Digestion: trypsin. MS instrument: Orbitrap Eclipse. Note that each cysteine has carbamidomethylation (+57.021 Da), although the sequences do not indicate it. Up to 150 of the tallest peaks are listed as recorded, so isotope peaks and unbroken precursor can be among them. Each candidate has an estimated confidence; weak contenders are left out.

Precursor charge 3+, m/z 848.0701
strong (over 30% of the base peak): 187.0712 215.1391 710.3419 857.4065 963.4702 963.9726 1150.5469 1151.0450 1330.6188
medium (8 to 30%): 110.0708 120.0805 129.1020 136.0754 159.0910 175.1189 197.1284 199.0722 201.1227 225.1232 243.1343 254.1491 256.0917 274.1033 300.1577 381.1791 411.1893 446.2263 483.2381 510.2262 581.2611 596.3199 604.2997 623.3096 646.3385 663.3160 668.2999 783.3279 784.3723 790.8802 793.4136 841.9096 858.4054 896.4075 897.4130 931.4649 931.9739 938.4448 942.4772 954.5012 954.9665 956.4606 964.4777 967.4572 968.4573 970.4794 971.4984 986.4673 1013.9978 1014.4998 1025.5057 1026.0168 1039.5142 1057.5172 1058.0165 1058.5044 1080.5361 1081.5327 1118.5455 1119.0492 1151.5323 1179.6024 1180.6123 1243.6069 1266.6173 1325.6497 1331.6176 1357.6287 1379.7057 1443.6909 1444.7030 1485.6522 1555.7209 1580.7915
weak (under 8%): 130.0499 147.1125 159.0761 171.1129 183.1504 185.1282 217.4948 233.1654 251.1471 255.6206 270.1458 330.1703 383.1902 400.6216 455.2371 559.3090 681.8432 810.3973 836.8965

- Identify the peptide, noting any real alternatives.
  ELGESTPFTHISGSEIFSLEM[Oxidation]SK
ID confidence: high, 99%

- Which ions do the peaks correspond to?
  {"215.1391": "a2", "963.4702": "y17++", "963.9726": "y17++ iso1", "187.0712": "int(GE)", "1151.0450": "y21++ iso1", "857.4065": "y7", "1330.6188": "y12", "1150.5469": "y21++", "710.3419": "y6", "1081.5327": "b20++", "225.1232": "b2-H2O", "1119.0492": "y21-CH4SO++ iso1", "1058.0165": "y19++ iso1", "1443.6909": "b14", "970.4794": "y8", "120.0805": "immonium F", "858.4054": "y7 iso1", "1057.5172": "y19++", "510.2262": "y4", "1118.5455": "y21-CH4SO++", "1331.6176": "y12 iso1", "623.3096": "y5", "243.1343": "b2", "1014.4998": "y18++ iso1", "381.1791": "y3", "411.1893": "b4-H2O", "954.9665": "y17-NH3++", "793.4136": "y7-CH4SO", "1243.6069": "y11", "596.3199": "int(PFTHI)", "274.1033": "int(GES)", "129.1020": "y1-H2O", "300.1577": "b3", "483.2381": "int(PFTH)", "790.8802": "y14++", "1580.7915": "y14", "201.1227": "int(IS)", "1444.7030": "b14 iso1", "446.2263": "y4-CH4SO", "964.4777": "y17++ iso2", "1013.9978": "y18++", "110.0708": "immonium H", "1379.7057": "y13-CH4SO", "256.0917": "int(GES-H2O)", "559.3090": "y5-CH4SO", "330.1703": "int(SEI)", "147.1125": "y1", "255.6206": "y4++", "171.1129": "int(LG)", "159.0761": "int(GE-CO)"}

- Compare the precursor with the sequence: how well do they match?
  Using the theoretical m/z of 848.0721, one obtains an error of -2.4 ppm.

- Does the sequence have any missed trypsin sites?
  Missed cleavages: none.